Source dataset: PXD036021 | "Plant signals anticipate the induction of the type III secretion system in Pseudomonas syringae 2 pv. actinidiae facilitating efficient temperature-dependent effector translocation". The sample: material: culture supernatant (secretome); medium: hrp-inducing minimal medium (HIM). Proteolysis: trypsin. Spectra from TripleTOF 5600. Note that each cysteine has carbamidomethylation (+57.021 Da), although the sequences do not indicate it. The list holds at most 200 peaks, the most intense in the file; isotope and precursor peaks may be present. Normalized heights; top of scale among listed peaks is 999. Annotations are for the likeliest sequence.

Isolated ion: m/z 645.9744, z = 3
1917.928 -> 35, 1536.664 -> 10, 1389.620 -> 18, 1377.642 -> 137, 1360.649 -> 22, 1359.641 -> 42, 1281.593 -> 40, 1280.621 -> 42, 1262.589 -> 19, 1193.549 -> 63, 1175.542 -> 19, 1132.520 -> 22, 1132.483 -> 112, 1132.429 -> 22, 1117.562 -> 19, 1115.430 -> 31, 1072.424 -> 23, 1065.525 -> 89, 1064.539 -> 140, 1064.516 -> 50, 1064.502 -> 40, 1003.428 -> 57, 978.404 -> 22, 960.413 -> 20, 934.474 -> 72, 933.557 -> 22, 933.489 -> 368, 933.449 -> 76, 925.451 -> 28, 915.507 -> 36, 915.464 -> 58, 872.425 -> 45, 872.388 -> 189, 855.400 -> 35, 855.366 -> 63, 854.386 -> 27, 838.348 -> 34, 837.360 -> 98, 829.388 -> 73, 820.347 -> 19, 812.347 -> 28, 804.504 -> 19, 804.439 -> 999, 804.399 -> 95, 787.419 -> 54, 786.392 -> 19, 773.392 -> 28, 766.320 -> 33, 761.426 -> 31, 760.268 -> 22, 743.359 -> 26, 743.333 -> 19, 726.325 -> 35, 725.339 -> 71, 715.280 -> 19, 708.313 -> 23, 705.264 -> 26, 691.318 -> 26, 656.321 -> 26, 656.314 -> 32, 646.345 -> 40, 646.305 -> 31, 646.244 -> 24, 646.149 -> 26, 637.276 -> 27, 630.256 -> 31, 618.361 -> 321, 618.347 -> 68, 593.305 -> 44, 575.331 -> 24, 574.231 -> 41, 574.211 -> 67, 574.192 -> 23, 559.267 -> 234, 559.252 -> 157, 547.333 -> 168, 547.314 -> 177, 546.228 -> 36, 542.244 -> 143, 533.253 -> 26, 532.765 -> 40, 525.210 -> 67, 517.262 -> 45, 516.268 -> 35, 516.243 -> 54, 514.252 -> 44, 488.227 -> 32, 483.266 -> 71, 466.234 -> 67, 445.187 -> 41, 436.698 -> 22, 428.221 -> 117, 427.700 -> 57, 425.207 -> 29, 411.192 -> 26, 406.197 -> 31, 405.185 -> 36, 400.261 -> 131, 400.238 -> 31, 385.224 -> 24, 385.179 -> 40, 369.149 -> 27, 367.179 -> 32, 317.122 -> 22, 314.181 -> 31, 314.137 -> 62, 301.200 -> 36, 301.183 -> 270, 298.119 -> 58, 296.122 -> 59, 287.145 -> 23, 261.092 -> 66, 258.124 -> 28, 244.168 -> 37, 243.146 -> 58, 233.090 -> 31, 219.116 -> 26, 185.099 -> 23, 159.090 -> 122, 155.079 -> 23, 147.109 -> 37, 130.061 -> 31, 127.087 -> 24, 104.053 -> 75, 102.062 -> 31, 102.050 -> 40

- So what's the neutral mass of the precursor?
  1934.901 Da, found by subtracting 1.00728 from the m/z and multiplying the difference by 3.

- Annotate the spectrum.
  - 244.168: y2
- 301.183: y3
- 400.261: y4
- 547.333: y5
- 618.361: y6
- 804.439: y7
- 933.489: y8
- 1064.516: y9
- 532.765: y9^2
- 1193.549: y10
- 385.224: b4
- 743.359: b7
- 872.388: b8
- 436.698: b8^2
- 1003.428: b9
- 1132.483: b10
- 1389.620: b12
- 1536.664: b13
- 787.419: y7-NH3
- 915.464: y8-H2O
- 1175.542: y10-H2O
- 127.087: b3-H2O^2
- 514.252: b5-H2O
- 725.339: b7-H2O
- 726.325: b7-NH3
- 854.386: b8-H2O
- 855.366: b8-NH3
- 427.700: b8-H2O^2
- 1115.430: b10-NH3
- 258.124: internal-WA
- 261.092: internal-EM
- 314.181: internal-KAN
- 104.053: Imm-M
- 159.090: Imm-W

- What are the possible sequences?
  AKANM[+15.9949]PNEMEWAFVGPK
Posterior probability: 98%

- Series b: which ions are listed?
  b4, b7, b8, b9, b10, b12 and b13.

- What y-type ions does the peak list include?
  y2, y3, y4, y5, y6, y7, y8, y9 and y10.

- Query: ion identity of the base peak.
  The annotation at m/z 804.439 is y7, which stands for the last 7 residues (WAFVGPK), charge 1+.

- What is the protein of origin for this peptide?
  DUF3455 domain-containing protein (SAMN05444065_105321, A0AAQ1R980), residues 57 to 73 (not unique: other genes encoding it, 6).